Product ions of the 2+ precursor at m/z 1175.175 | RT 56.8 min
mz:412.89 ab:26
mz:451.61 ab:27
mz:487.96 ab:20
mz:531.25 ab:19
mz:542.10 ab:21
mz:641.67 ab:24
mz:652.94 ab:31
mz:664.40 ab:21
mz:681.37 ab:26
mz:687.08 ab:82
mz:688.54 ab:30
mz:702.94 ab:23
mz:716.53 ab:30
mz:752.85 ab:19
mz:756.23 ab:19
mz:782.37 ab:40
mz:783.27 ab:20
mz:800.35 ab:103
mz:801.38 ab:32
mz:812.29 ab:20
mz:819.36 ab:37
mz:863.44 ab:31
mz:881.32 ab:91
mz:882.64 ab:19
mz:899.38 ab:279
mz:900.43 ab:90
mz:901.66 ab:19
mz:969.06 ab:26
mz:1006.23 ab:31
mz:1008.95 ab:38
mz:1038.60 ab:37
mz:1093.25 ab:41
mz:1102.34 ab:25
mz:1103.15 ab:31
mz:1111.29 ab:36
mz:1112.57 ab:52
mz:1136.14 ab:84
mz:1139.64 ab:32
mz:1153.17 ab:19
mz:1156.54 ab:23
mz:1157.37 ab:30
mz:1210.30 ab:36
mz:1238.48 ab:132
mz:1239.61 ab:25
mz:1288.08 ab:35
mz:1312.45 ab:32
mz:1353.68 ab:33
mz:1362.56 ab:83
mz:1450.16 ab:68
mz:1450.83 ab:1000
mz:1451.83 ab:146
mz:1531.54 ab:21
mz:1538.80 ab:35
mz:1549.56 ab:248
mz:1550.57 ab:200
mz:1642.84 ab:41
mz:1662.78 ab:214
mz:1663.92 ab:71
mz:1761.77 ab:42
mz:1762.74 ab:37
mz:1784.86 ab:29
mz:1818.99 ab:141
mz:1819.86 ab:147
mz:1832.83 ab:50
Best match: KTTTVGVIVPDVTNLFFASLAR
Conf.: very strong
Modified residues: none | Elemental formula: C108H177N27O31 | Cleavages seen: 12 of 21 | Source protein: Catabolite control protein A (C8U37_109115, A0A2T5IKK2) | Location: 62-83 | Residues whose order the peaks leave open: K1-V5, N14-L15, A18-R22
What each peak is: y6 664.40 | y9 1038.60 | y10 1139.64 | y11 1238.48 | y12 1353.68 | y13 1450.83 | y14 1549.56 | y15 1662.78 | y16 1761.77 | y17 1818.99 | b7 687.08 | b8 800.35 | b9 899.38 | b15 1538.80 | b17 1832.83 | b8-H2O 782.37 | b9-H2O or y16^2 881.32 | b8 isotope 801.38 | b9 isotope 900.43 | y11 isotope 1239.61 | y13 isotope 1451.83 | y14 isotope 1550.57 | y15 isotope 1663.92 | y16 isotope 1762.74 | y17 isotope 1819.86

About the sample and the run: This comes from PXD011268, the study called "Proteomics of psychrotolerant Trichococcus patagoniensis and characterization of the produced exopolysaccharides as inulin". The material is from Trichococcus patagoniensis. Sample conditions: strain: DSM 18806T; material: cells; treatment: growth at 0 °C; extract: French press lysate, in-gel tryptic digest; fraction: gel slice c. Proteins were proteolysed with trypsin. Mass spectrometer: LTQ Orbitrap. Fragmentation method: CID. Fragment tolerance: 0.5 m/z.